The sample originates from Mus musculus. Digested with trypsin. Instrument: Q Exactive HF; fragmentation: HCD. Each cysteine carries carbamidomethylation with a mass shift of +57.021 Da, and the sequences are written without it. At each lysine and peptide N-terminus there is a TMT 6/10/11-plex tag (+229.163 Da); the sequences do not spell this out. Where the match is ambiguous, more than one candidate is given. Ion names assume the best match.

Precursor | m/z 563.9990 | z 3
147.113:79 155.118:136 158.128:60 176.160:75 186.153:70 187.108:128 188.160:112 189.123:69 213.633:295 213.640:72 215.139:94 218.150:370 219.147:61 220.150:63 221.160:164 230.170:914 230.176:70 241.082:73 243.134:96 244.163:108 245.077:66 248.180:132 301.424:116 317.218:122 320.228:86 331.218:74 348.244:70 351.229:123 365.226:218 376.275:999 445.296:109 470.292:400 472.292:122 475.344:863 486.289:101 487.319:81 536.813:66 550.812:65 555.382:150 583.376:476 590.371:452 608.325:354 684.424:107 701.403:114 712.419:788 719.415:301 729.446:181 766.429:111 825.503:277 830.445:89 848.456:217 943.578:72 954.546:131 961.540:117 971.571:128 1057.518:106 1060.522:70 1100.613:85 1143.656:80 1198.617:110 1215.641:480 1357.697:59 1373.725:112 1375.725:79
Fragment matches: {"376.275": "y1", "475.344": "y2", "590.371": "y3", "719.415": "y4", "848.456": "y5", "961.540": "y6", "331.218": "b1", "487.319": "b2", "244.163": "b2^2", "729.446": "b4", "365.226": "b4^2", "971.571": "b6", "486.289": "b6^2", "1100.613": "b7", "550.812": "b7^2", "1215.641": "b8", "608.325": "b8^2", "701.403": "y4-H2O", "830.445": "y5-H2O", "470.292": "b2-NH3", "583.376": "b3-NH3", "712.419": "b4-NH3", "825.503": "b5-NH3", "954.546": "b6-NH3", "1198.617": "b8-NH3", "943.578": "a6", "215.139": "int(LE-CO)", "243.134": "int(LE)", "245.077": "int(ED)", "230.170": "tag ion"}
Ranked matches:
1. TRLELEEDVK	99%
Mods: only the fixed ones
Formula: C68[13C]8H130N16[15N]2O24
Theoretical neutral mass: 1688.9714 Da
Explained intensity: 69%
Bonds covered: 8 of 9
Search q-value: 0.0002
Protein: Integral membrane protein 2C (Itm2c, Q91VK4)
Residues: 112-121
Organism: Mus musculus
Precursor neutral mass: 1688.975 Da
Residues the ladder does not order: L3-E4